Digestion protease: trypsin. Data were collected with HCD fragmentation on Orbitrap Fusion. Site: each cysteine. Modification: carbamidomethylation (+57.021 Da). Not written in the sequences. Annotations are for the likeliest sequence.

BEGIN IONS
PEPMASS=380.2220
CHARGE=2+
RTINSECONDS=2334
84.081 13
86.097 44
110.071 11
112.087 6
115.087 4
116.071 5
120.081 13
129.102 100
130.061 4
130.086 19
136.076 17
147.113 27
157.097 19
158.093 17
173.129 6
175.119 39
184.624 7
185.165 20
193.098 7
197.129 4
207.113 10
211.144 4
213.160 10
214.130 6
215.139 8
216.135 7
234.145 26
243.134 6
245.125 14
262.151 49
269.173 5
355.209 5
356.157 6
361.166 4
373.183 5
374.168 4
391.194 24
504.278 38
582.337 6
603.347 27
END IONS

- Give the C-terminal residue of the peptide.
  Arginine (R)

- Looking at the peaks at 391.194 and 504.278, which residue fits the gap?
  The peaks are 113.084 apart, matching leucine or isoleucine (L/I) with residue mass 113.084.

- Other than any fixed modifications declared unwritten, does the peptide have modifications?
  Nope.

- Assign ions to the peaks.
  86.097: L/I immonium
112.087: R-NH3 immonium
129.102: a2
157.097: b2
158.093: y1-NH3
175.119: y1
185.165: internal VL-CO
213.160: internal VL
215.139: internal LE-CO
243.134: internal LE
245.125: y2-NH3
262.151: y2
373.183: y3-H2O
374.168: y3-NH3
391.194: y3
504.278: y4
603.347: y5

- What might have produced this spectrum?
  GVVLESR
Confidence: firm

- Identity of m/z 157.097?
  m/z 157.097: b2, the first 2 residues (GV), charge 1+.